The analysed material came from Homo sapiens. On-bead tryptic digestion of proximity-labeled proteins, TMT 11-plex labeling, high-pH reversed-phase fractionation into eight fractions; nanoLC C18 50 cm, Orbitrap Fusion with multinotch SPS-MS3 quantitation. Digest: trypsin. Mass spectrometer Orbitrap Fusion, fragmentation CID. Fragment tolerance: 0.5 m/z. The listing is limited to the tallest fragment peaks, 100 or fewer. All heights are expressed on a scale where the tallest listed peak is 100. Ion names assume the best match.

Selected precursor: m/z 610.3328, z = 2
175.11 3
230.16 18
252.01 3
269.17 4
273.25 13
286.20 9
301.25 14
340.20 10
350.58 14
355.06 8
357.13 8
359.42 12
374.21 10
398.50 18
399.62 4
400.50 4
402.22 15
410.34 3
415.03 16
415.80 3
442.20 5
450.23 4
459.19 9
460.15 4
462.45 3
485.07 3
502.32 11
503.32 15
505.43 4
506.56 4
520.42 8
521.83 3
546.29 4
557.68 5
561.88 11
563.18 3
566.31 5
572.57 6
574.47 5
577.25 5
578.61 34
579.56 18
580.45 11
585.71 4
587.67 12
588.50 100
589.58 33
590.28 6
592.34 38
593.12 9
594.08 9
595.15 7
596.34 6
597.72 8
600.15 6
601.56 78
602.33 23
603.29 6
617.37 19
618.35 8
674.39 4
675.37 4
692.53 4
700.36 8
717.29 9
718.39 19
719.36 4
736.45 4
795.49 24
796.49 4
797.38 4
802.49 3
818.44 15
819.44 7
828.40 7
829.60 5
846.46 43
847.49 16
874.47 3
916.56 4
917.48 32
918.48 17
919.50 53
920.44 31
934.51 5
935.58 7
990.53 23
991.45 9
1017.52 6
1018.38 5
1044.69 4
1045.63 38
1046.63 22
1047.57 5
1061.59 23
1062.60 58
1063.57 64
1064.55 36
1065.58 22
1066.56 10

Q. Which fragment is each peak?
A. y1 175.11 | y3 374.21 | y4 502.32 | y6 717.29 | y6²⁺ 359.42 | y7 818.44 | y8 919.50 | b1 301.25 | b2 402.22 | b3 503.32 | b4 617.37 | b5 718.39 | b6 846.46 | b7 917.48 | b8 1045.63 | y2-NH3 286.20 | b6-H2O 828.40 | a1 273.25 | a8 1017.52 | b5-H2O or y6-NH3 700.36 | p-H2O²⁺ 601.56 | b4 iso1 618.35 | b5 iso1 719.36 | y7 iso1 819.44 | b6 iso1 847.49 | b7 iso1 918.48 | y8 iso1 920.44 | b8 iso1 1046.63

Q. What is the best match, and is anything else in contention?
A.
#1 (+229.16)-ATTNTQAQR 99%

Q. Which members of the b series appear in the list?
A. b1, b2, b3, b4, b5, b6, b7 and b8.